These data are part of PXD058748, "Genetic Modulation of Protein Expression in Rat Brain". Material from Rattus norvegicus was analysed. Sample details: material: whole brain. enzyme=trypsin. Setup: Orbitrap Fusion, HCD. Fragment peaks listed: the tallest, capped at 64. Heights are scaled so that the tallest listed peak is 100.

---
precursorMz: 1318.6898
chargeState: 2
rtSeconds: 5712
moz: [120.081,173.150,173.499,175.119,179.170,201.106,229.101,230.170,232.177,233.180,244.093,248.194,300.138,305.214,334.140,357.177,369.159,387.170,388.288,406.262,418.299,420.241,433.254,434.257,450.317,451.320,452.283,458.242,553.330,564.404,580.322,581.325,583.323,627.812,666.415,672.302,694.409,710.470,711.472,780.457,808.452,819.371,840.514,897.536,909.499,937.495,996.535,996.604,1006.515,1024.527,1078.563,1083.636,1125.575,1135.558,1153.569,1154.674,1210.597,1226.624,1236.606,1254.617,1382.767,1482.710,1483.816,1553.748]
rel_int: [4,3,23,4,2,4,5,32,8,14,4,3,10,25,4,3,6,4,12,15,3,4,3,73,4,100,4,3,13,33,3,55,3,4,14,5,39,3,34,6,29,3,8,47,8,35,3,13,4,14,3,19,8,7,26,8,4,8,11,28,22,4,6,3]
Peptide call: (+304.21)-EFLNESETPMASVGEFLK(+304.21) (almost certain)
Modifications: a TMTpro tag on the N-terminus and a TMTpro tag on K18
Formula: C106[13C]14H188N22[15N]4O37S
Monoisotopic mass: 2635.3701 Da
Precursor mass error: -1.9 ppm
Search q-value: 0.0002
From protein: Polyamine oxidase (Paox, A0A8I6AEP5)
Order not fixed by the main ion series: P9-M10
Labelled peaks: 451.32 [y1] | 434.26 [b1] | 581.33 [b2] | 897.54 [y5] | 694.41 [b3] | 937.50 [b5] | 711.47 [y3] | 564.40 [y2] | 808.45 [b4] | 1254.62 [b8] | 1153.57 [b7] | 305.21 [whole tag] | 1382.77 [y10] | 1083.64 [y7] | 406.26 [a1] | 1024.53 [b6] | 666.42 [a3] | 553.33 [a2] | 996.60 [y6] | 1236.61 [b8-H2O] | 300.14 [internal-PMA] | 1125.58 [a7] | 1154.67 [y8] | 909.50 [a5] | 840.51 [y4] | 1226.62 [a8] | 1135.56 [b7-H2O] | 780.46 [a4] | 1483.82 [y11] | 229.10 [internal-PM] | 1482.71 [b10] | 387.17 [internal-PMAS] | 201.11 [internal-PM-CO] | 1006.52 [b6-H2O] | 244.09 [internal-NE] | 120.08 [Imm-F] | 334.14 [internal-GEF] | 996.54 [a6] | 1553.75 [b11] | 357.18 [internal-LNE]